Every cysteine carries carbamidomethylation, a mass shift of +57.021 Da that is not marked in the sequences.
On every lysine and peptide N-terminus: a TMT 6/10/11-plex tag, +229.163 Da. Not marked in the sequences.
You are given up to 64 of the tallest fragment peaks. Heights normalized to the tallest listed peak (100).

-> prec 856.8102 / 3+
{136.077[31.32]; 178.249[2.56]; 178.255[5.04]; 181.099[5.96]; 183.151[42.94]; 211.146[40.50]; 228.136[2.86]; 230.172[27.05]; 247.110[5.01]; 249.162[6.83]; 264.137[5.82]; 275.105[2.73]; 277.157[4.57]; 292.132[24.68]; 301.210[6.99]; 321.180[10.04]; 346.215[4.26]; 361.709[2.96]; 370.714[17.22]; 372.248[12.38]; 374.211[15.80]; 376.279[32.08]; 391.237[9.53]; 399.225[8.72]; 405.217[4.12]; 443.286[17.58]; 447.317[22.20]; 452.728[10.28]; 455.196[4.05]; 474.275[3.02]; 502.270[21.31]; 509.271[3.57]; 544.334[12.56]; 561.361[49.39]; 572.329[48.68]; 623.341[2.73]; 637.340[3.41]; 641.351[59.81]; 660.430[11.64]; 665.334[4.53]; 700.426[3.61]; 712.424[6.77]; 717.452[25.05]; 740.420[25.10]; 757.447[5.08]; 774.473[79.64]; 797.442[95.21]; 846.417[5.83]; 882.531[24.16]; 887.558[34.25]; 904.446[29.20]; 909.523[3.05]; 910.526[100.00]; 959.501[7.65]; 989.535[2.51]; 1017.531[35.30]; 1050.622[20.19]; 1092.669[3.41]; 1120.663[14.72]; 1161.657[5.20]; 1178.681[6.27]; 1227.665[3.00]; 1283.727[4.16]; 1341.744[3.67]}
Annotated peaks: no ion series assigned
Assignment: no reliable match

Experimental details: The origin of the sample is Desulfitobacterium hafniense DCB-2. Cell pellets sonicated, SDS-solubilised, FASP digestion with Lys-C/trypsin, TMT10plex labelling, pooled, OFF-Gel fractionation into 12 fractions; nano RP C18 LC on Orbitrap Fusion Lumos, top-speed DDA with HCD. Digestion was done with trypsin. Instrument = Orbitrap Fusion Lumos; fragmentation = HCD.